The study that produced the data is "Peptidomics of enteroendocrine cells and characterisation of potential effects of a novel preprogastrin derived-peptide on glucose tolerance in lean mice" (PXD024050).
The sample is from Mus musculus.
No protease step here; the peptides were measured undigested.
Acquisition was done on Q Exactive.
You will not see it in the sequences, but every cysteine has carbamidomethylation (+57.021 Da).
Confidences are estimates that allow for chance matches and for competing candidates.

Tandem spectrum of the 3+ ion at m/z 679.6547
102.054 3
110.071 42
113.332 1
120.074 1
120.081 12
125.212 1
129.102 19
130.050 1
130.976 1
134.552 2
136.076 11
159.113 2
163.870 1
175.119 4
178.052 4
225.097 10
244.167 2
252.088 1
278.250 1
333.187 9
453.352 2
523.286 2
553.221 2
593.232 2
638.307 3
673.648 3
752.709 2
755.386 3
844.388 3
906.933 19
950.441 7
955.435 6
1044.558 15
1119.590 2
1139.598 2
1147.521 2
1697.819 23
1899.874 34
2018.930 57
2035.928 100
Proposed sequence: HSDGMFTSELSRLQDSAR
Reliability: high, 90%
Backbone bonds with an ion: 7 of 17; From protein: Secretin (Sct, Q08535); Precursor neutral mass: 2035.942 Da
Fragment annotation: 102.054: Imm-E; 110.071: Imm-H; 120.081: Imm-F; 175.119: y1; 225.097: b2; 333.187: y3; 523.286: y9^2; 673.648: prec-H2O^3; 755.386: y13^2; 906.933: y16^2; 950.441: y17^2; 1697.819: y15; 1899.874: y17